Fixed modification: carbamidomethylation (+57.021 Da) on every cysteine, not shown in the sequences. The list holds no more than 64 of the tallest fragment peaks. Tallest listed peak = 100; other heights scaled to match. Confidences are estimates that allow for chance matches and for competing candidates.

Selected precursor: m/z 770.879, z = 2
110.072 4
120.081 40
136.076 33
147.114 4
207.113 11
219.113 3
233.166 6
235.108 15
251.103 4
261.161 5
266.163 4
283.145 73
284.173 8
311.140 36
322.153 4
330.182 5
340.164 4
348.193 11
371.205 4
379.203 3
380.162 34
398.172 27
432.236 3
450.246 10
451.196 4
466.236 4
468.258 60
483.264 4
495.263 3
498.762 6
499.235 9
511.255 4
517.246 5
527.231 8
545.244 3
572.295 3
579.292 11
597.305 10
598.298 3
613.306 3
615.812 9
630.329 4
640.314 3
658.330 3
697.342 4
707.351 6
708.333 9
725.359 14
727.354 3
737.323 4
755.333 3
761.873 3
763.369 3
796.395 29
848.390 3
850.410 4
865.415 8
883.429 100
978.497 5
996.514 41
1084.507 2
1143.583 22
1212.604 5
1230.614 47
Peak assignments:
* 147.11 = y1 +K
* 284.17 = y2 +H
* 371.21 = y3 +S
* 468.26 = y4 +P
* 597.31 = y5 +E
* 725.36 = y6 +Q
* 796.40 = y7 +A
* 883.43 = y8 +S
* 996.51 = y9 +L
* 498.76 = y9++
* 1143.58 = y10 +F
* 572.30 = y10++
* 1230.61 = y11 +S
* 615.81 = y11++
* 697.34 = y12++ +Y
* 311.14 = b2 +FY
* 398.17 = b3 +S
* 545.24 = b4 +F
* 658.33 = b5 +L
* 266.16 = y2-H2O
* 450.25 = y4-H2O
* 579.29 = y5-H2O
* 707.35 = y6-H2O
* 708.33 = y6-NH3
* 865.42 = y8-H2O
* 978.50 = y9-H2O
* 1212.60 = y11-H2O
* 380.16 = b3-H2O
* 527.23 = b4-H2O
* 640.31 = b5-H2O
* 727.35 = b6-H2O
* 283.15 = a2
* 517.25 = a4
* 630.33 = a5
* 761.87 = prec-H2O++
* 207.11 = internal SF-CO
* 233.17 = internal FL-CO
* 235.11 = internal SF
* 251.10 = internal YS
* 261.16 = internal FL
* 322.15 = internal PSH
* 330.18 = internal SFL-H2O
* 348.19 = internal SFL
* 451.20 = internal EPSH
* 511.26 = internal YSFL
* 110.07 = immonium H
* 120.08 = immonium F
* 136.08 = immonium Y
Possible identities:
#1 FYSFLSAQEPSHK, 99%
Modifications: none | Monoisotopic mass: 1539.7358 Da | Matched intensity: 93% | Measured neutral mass: 1539.743 Da | Residues the ladder does not order: none

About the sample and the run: Sample organism: Homo sapiens. Enzymatic digestion was performed using trypsin. The method of fragmentation was HCD.